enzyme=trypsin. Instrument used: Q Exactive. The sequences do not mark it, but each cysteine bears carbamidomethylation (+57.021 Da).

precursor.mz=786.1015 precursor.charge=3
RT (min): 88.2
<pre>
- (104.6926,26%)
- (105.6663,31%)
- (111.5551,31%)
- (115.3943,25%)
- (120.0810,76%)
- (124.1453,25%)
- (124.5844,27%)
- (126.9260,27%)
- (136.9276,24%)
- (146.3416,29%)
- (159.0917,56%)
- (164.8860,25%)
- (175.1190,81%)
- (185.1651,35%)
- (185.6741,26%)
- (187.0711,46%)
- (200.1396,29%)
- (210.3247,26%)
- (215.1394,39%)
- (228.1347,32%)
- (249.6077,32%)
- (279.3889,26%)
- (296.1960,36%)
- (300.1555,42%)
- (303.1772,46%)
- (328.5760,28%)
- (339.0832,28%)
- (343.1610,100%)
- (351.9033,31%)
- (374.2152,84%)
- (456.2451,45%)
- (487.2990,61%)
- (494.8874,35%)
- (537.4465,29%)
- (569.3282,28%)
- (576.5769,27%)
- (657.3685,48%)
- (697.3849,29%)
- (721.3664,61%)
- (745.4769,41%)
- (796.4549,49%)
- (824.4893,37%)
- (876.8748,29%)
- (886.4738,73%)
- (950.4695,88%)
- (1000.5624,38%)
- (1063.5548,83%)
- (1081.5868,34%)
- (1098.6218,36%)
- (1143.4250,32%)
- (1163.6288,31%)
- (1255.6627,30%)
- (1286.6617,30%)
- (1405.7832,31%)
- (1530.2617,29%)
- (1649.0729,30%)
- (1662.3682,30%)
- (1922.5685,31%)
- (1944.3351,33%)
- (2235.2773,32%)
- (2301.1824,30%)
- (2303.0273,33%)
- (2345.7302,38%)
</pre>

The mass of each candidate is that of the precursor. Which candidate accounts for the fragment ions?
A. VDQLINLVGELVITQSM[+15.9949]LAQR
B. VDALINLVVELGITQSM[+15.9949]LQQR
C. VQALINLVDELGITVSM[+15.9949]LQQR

Pick A, VDQLINLVGELVITQSM[+15.9949]LAQR. Matches (b and y ions) = 12 for A, 2 for B and 3 for C.

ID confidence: 0.99
Marked peaks:
y(1) 175.1190
y(2) 303.1772
y(3) 374.2152
y(4) 487.2990
y(6) 721.3664
y(8) 950.4695
y(9) 1063.5548
b(3) 343.1610
b(4) 456.2451
b(5) 569.3282
b(7) 796.4549
b(10) 1081.5868
y(6)-CH4SO 657.3685
y(8)-CH4SO 886.4738
y(10)-CH4SO 1098.6218
internal GEL 300.1555